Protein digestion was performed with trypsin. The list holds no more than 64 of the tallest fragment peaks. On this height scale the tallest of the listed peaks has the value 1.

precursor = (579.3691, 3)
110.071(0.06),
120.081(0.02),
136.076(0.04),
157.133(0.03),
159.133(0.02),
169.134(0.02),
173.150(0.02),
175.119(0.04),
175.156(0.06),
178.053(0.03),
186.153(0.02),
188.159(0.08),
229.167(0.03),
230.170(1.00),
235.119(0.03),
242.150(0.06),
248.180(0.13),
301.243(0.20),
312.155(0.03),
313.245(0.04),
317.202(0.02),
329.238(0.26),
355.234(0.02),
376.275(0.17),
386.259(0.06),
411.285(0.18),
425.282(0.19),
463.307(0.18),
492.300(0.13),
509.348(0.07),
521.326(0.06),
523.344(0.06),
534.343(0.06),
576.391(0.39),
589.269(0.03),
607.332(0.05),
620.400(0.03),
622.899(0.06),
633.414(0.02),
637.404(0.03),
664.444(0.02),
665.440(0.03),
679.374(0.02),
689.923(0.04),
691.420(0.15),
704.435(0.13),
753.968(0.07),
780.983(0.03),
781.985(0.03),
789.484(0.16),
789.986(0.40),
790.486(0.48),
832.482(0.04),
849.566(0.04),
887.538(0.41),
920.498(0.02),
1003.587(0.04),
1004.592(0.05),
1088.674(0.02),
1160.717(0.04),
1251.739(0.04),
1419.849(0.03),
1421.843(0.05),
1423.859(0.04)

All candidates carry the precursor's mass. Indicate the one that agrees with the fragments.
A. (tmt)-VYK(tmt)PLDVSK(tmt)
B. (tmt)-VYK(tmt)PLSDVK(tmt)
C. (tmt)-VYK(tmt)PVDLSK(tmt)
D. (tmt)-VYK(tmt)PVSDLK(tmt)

Pick C, (tmt)-VYK(tmt)PVDLSK(tmt). Counting the matched b and y ions gives 11 for A, 9 for B, 15 for C and 11 for D.

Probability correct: 0.99
Peak labels: Y immonium (136.076), cleaved tag (230.170), a1 (301.243), PVD internal (312.155), b1 (329.238), y1 (376.275), b3++ (425.282), y2 (463.307), b2 (492.300), YK(tmt) internal (521.326), b5++ (523.344), y3 (576.391), y7++ (622.899), b7++ (637.404), y4 (691.420), y8++ (704.435), y5 (790.486), b3 (849.566), y6 (887.538), b6 (1160.717)